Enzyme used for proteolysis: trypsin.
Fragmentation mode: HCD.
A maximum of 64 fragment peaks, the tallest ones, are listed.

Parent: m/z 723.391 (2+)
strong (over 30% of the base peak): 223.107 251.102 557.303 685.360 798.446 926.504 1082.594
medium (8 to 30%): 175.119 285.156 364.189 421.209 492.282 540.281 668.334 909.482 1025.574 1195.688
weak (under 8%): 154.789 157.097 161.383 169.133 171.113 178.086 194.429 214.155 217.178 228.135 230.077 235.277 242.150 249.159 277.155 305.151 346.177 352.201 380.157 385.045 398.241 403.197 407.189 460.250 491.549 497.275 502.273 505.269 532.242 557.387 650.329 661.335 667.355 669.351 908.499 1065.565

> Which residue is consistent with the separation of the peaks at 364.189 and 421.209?
The observed gap, 57.020, agrees with the residue mass of glycine (G), 57.021.

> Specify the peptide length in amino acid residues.
Number of residues: 13.

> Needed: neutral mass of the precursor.
1444.767 Da, obtained as 2 × (m/z − 1.00728).

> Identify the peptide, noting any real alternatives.
SYIGVQIQPGLDR 0.99

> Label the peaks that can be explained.
157.10 (GV internal), 171.11 (IG internal), 175.12 (y1), 214.16 (QI-CO internal), 223.11 (a2), 228.14 (VQ internal), 242.15 (QI internal), 249.16 (YI-CO internal), 251.10 (b2), 277.16 (YI internal), 285.16 (GVQ internal), 346.18 (b3-H2O), 364.19 (b3), 398.24 (IGVQ internal), 403.20 (b4-H2O), 421.21 (b4), 460.25 (y4), 540.28 (y5-NH3), 557.30 (y5), 667.36 (y6-H2O), 668.33 (y6-NH3), 685.36 (y6), 798.45 (y7), 908.50 (y8-H2O), 909.48 (y8-NH3), 926.50 (y8), 1025.57 (y9), 1065.57 (y10-NH3), 1082.59 (y10), 1195.69 (y11)

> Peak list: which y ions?
y1, y4, y5, y6, y7, y8, y9, y10 and y11.